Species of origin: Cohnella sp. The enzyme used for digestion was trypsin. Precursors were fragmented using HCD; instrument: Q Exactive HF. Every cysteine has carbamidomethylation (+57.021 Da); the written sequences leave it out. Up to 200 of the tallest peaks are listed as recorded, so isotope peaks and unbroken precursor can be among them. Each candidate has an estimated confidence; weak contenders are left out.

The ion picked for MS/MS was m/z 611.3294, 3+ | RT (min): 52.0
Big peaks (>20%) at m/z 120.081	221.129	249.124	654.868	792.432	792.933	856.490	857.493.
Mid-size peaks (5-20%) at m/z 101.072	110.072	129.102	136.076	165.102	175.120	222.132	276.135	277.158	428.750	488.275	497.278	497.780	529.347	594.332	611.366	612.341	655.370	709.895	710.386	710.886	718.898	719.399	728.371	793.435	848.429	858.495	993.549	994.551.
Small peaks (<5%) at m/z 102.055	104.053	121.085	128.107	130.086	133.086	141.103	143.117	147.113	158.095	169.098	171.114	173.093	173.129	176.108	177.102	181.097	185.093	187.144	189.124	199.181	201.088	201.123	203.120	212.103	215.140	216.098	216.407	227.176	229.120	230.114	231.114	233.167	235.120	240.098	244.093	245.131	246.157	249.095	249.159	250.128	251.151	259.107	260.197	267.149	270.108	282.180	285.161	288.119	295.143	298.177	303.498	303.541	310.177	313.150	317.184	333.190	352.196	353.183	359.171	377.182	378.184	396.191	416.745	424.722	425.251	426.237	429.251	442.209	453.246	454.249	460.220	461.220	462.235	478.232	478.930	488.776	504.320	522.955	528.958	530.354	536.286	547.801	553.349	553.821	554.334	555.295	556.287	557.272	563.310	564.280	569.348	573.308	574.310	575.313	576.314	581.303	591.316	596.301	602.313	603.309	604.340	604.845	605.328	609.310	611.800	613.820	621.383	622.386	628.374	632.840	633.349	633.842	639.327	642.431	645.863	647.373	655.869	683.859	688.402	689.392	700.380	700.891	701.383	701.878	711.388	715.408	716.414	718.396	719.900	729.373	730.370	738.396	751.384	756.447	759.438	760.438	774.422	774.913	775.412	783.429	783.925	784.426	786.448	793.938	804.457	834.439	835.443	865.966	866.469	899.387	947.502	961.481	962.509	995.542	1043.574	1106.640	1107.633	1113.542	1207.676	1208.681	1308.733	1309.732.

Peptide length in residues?
16 residues in total.

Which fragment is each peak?
y1+ +R (175.120) | y2+ +A (246.157) | y3+ +S (333.190) | y4+ +E (462.235) | y5+ +I (575.313) | y6+ +L (688.402) | y7+ +A (759.438) | y8+ +P (856.490) | y8++ (428.750) | y9+ +H (993.549) | y9++ (497.278) | y10+ +I (1106.640) | y10++ (553.821) | y11+ +T (1207.676) | y11++ (604.340) | y12+ +T (1308.733) | y12++ (654.868) | y13++ +Q (718.898) | y14++ +F (792.432) | y15++ +F (865.966) | b2+ +TF (249.124) | b3+ +F (396.191) | y1-NH3+ (158.095) | y9-H2O++ (488.275) | y12-H2O++ (645.863) | y13-H2O++ (709.895) | y13-NH3++ (710.386) | y14-H2O++ (783.429) | b2-H2O+ (231.114) | b10-NH3++ (564.280) | a2+ (221.129) | precursor-H2O+++ (605.328) | int(PA-CO) (141.103) | int(PA) (169.098) | int(TI-CO) (187.144) | int(LI-CO) (199.181) | int(QT-H2O) (212.103) | int(TI) (215.140) | int(LI) (227.176) | int(QT) (230.114) | int(HP) (235.120) | int(IH) (251.151) | int(FF-CO) (267.149) | int(ESA-H2O) (270.108) | int(FQ) (276.135) | int(PAL) (282.180) | int(ESA) (288.119) | int(FF) (295.143) | int(TIH) (352.196) | int(FQT-H2O) (359.171) | int(FQT) (377.182) | int(TTIH) (453.246) | int(FQTT) (478.232) | Imm-Q (101.072) | Imm-E (102.055) | Imm-H (110.072) | Imm-F (120.081) | Imm-F iso1 (121.085) | a2+ iso1 (222.132) | b2+ iso1 (250.128) | y8++ iso1 (429.251) | int(TTIH) iso1 (454.249) | y9-H2O++ iso1 (488.776) | y9++ iso1 (497.780) | y5+ iso1 (576.314) | y11++ iso1 (604.845) | y12++ iso1 (655.370) | y12++ iso2 (655.869) | y13-NH3++ iso1 (710.886) | y13-NH3++ iso2 (711.388) | y13++ iso1 (719.399) | y13++ iso2 (719.900) | y7+ iso1 (760.438) | y14-H2O++ iso1 (783.925) | y14-H2O++ iso2 (784.426) | y14++ iso1 (792.933) | y14++ iso2 (793.435) | y14++ iso3 (793.938) | y8+ iso1 (857.493) | y8+ iso2 (858.495) | y15++ iso1 (866.469) | y9+ iso1 (994.551) | y11+ iso1 (1208.681) | y12+ iso1 (1309.732)

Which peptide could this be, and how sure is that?
TFFQTTIHPALIESAR, confident, 99%

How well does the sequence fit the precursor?
The mass error is +1.9 ppm, as the calculated m/z is 611.3282.

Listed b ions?
b2 and b3.